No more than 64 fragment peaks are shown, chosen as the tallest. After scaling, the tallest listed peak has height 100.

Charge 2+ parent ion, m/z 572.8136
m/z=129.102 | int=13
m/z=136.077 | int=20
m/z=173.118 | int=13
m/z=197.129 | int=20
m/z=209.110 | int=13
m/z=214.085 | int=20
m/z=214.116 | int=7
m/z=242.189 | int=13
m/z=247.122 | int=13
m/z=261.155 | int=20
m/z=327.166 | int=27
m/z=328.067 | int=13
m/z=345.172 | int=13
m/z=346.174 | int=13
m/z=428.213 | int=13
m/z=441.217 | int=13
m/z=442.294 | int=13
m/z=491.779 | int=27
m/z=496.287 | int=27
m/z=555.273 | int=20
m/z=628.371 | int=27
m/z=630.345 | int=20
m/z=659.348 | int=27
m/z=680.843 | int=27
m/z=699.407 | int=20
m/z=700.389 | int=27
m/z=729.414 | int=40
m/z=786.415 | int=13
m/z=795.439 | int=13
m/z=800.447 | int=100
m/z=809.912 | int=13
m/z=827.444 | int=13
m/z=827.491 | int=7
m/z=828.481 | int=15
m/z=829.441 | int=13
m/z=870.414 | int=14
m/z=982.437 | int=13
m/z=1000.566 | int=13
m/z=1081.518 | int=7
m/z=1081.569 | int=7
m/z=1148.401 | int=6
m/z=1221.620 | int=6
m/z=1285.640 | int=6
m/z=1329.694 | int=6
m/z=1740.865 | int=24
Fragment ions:
442.29 y4+
628.37 y6+
699.41 y7+
800.45 y8+
1000.57 y10+
345.17 b4+
129.10 y1-H2O+
491.78 y10-H2O++
214.09 b3-H2O+
327.17 b4-H2O+
428.21 b5-H2O+
Call: GSSITAADPVVK, 0.90
Modifications: none | Molecular formula: C49H85N13O18 | Monoisotopic mass: 1143.6136 Da | Bonds covered: 5 of 11 | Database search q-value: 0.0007 | Observed mass: 1143.613 Da | Stretches of unproven order: G1-S2, S3-I4, A7-D8, P9-K12

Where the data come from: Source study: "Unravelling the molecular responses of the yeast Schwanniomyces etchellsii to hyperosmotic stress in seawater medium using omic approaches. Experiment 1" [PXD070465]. Schwanniomyces etchellsii was grown in freshwater-based (YPD) or seawater-based (SW-YPD) medium and sampled at different growth stages. Proteomes were compared to find molecular features behind its halotolerance. The sample: organism: Schwanniomyces etchellsii; strain: CECT 11406; material: yeast cells. enzyme=trypsin. The mass spectrometer was TripleTOF 6600+.